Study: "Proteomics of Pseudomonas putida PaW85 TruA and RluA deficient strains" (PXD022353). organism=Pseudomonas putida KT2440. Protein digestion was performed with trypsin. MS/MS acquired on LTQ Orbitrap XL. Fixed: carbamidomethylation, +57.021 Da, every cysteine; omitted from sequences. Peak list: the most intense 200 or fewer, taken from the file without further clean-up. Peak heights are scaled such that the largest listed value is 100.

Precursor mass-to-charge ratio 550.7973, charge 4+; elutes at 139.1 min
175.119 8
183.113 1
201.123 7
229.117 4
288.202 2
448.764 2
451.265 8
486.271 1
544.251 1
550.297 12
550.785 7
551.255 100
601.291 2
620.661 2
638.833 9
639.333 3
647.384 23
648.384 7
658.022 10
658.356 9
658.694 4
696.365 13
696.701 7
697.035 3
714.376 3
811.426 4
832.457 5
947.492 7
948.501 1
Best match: LDLTRDPLGSGKDGQPVYLR
P(correct): 0.99
Modified residues: none
Molecular formula: C96H158N28O31
Calculated mass: 2199.1648 Da
Bond coverage: 11 of 19
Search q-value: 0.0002
Measured neutral mass: 2199.160 Da
What each peak is:
y1: 175.12
y2: 288.20
y3: 451.27
y5: 647.38
y7: 832.46
y8: 947.49
y12²⁺: 638.83
y18³⁺: 658.02
y19³⁺: 696.37
b2: 229.12
b6: 714.38
b7: 811.43
a2: 201.12
y12²⁺ M+1: 639.33
y5 M+1: 648.38
y18³⁺ M+1: 658.36
y18³⁺ M+2: 658.69
y19³⁺ M+1: 696.70
y19³⁺ M+2: 697.04
y8 M+1: 948.50